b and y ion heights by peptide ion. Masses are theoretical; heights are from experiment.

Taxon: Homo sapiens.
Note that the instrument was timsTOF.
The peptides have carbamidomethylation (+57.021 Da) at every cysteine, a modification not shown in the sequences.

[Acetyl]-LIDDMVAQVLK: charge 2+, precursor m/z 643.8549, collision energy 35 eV
260.20	62	y2
269.19	55	b2
359.27	38	y3
384.21	56	b3
487.32	83	y4
499.24	51	b4
558.36	46	y5
630.28	35	b5
657.43	100	y6
729.35	29	b6
788.47	58	y7
903.50	50	y8
1018.52	53	y9
1131.61	28	y10

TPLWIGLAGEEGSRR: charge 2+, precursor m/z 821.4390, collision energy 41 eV
312.19	100	b3
604.32	48	y5
611.36	39	b5
790.38	28	y7
861.42	35	y8
974.50	74	y9
1031.52	25	y10
1144.61	52	y11
1311.66	38	b13
1330.69	39	y12

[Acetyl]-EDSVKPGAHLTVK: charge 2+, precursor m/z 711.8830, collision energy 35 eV
347.23	28	y3
374.12	70	b3
460.31	17	y4
473.19	27	b4
597.37	31	y5
601.28	25	b5
725.43	20	y7
822.48	100	y8
950.58	38	y9
963.45	13	b9
1076.54	27	b10
1177.58	30	b11
1276.65	23	b12

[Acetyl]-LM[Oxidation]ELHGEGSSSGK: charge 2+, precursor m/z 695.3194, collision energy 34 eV
291.17	53	y3
432.18	49	b3
465.23	59	y5
522.25	100	y6
545.26	18	b4
682.32	34	b5
708.32	80	y8
845.37	24	y9
868.39	29	b7
1087.50	38	y11

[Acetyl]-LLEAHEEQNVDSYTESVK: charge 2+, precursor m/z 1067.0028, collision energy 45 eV
563.30	58	y5
735.37	56	b6
813.40	100	y7
1205.58	54	b10
1269.60	36	y11

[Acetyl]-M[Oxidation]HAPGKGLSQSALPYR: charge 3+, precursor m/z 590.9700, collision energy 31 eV
435.24	29	y3
469.23	26	b9++
548.32	100	y4
612.30	27	b12++
619.36	64	y5
706.39	25	y6
717.36	40	b14++
834.45	16	y7
850.42	30	b8
921.48	26	y8
937.46	54	b9
1091.58	28	y10

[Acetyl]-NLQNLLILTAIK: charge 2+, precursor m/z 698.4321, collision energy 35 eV
260.20	84	y2
270.14	55	b2
398.20	86	b3
432.28	73	y4
512.25	39	b4
545.37	43	y5
625.33	100	b5
658.45	78	y6
771.53	78	y7
998.66	53	y9
1126.72	44	y10

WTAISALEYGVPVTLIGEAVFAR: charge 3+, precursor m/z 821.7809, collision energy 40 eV
359.17	13	b3
393.22	16	y3
431.74	15	y8++
472.26	12	b4
488.28	19	y9++
492.29	26	y4
559.29	14	b5
563.33	31	y5
588.34	12	y11++
630.32	5	b6
636.87	16	y12++
692.37	19	y6
714.91	15	y14++
743.41	17	b7
749.39	100	y7
796.45	21	y15++
862.48	22	y8
872.45	43	b8
975.56	20	y9
1035.51	8	b9
1076.61	21	y10
1092.54	8	b10
1175.68	9	y11
1191.60	24	b11
1272.73	15	y12
1371.80	6	y13
1387.73	11	b13

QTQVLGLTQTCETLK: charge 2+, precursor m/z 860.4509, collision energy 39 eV
230.11	31	b2
358.17	72	b3
361.24	48	y3
457.24	59	b4
570.32	100	b5
627.35	65	b6
650.32	22	y5
740.43	56	b7
751.37	27	y6
841.48	37	b8
879.42	42	y7
969.54	28	b9
980.47	30	y8
1093.56	34	y9
1150.58	65	y10
1263.66	54	y11
1362.73	23	y12
1490.79	32	y13

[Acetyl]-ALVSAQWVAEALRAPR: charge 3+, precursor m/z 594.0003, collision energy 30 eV
227.14	31	b2
272.17	55	y2
484.28	32	b5
584.83	66	y10++
727.90	36	y13++
754.91	100	b14++
968.52	19	b9
1168.66	22	y10